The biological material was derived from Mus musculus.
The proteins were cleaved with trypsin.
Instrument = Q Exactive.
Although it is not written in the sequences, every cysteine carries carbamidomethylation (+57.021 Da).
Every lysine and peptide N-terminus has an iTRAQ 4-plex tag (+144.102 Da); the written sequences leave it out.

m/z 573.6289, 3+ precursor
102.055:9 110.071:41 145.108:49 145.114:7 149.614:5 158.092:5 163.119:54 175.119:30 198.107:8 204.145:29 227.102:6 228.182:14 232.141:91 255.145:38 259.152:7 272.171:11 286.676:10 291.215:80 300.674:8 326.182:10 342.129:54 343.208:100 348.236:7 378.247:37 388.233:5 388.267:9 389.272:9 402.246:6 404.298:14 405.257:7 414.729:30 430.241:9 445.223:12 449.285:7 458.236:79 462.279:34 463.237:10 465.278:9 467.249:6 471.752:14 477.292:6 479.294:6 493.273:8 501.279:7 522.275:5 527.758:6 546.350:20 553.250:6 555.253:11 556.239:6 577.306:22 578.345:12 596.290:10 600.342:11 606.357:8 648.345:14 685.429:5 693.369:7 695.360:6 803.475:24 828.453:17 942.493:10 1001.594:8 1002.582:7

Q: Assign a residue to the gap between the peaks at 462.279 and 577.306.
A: Spacing 115.027 -> aspartate (D), residue mass 115.027.

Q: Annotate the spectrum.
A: y1 at 291.215, y2 at 405.257, y3 at 462.279, y4 at 577.306, y5 at 648.345, b4 at 600.342, b4++ at 300.674, b6 at 828.453, b6++ at 414.729, b7 at 942.493, b7++ at 471.752, y2-NH3 at 388.233, b7-NH3++ at 463.237, b8-NH3++ at 527.758, imm E at 102.055, tag ion at 145.108

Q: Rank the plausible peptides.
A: RPAMLDNEADGNK - near certain, 99%

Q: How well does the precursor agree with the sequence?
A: Error -0.7 ppm vs. calculated m/z 573.6293.

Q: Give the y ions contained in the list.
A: y1, y2, y3, y4 and y5.

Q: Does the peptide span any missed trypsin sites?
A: There are none.